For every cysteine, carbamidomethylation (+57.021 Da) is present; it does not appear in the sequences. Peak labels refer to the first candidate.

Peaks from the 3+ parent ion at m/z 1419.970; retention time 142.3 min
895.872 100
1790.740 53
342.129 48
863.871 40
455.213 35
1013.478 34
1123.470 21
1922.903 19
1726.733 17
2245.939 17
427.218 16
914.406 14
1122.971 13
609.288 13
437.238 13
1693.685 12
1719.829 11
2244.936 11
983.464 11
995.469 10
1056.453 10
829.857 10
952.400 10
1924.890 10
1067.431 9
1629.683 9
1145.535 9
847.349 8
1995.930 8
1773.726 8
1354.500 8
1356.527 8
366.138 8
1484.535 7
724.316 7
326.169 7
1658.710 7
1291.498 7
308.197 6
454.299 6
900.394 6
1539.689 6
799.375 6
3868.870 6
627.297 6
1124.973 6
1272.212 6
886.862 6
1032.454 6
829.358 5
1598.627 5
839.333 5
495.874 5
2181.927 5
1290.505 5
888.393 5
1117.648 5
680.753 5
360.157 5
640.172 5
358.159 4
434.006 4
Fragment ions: y16^2 at 895.872; y16 at 1790.740; int. PDE at 342.129; y16-64^2 at 863.871; int. PVEE at 455.213; b10 at 1013.478; y20^2 M+1 at 1123.470; y16-64 at 1726.733; y20 M+1 at 2245.939; b9 at 914.406; y20^2 at 1122.971; int. PPLEGD at 609.288; int. EIPP at 437.238; y15 at 1693.685; y20 at 2244.936; b10-18 at 995.469; y8 at 952.400; y9 at 1067.431; y15-64 at 1629.683; y15^2 at 847.349; b20-18 at 1995.930; y16-17 at 1773.726; y12 at 1354.500; int. PVE at 326.169; y12-64 M+1 at 1291.498; int. IPP at 308.197; b5 at 454.299; b8 at 799.375; int. PVEEAT at 627.297; y16-18^2 at 886.862; y12-64 at 1290.505; int. VEE at 358.159
Possible peptides:
1. LGLGIDDDDVPVEEATSTSVPDEIPPLEGDDDASRM(ox)EEVD (90%)
Explained intensity: 72%; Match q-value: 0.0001; Measured neutral mass: 4256.888 Da; Residues whose order the peaks leave open: L1-I5, P11-V20, P21-I24, P26-E28, G29-D31, A33-D40

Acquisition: The sample material stems from Sparus aurata. Cleavage enzyme: trypsin. Analysis was carried out on Q Exactive.